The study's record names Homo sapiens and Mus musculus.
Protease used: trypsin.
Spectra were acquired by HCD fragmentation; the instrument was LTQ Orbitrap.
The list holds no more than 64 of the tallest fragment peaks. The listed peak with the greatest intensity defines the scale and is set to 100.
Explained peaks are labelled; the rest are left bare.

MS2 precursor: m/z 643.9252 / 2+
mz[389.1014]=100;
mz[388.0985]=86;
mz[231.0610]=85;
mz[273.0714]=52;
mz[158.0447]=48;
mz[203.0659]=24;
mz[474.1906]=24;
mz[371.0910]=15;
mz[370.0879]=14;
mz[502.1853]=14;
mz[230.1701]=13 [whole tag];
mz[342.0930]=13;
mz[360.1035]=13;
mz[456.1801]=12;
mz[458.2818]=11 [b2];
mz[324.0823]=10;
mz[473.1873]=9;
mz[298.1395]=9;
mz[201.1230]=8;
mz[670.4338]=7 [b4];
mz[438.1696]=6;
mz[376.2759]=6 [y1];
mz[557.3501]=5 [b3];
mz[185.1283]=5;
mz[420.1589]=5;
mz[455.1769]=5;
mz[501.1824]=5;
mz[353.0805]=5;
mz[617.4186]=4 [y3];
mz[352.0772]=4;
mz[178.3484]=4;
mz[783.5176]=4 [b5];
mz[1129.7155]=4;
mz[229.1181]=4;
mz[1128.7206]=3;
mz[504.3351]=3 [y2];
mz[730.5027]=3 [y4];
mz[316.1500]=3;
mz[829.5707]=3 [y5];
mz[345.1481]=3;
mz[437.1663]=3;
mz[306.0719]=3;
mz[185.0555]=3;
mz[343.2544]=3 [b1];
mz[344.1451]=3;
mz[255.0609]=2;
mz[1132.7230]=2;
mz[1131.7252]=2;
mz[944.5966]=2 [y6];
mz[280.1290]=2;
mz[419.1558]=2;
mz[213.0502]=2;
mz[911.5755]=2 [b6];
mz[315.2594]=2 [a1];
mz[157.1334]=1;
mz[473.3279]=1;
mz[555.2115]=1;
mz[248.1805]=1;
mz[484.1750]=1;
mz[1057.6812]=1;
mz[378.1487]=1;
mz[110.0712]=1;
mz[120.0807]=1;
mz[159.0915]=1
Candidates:
1) (tmt)-LDVLLQK(tmt) (prob. 0.90)
Mods: a TMT 6/10/11-plex tag on the N-terminus and a TMT 6/10/11-plex tag on K7
Monoisotopic mass: 1285.8375 Da
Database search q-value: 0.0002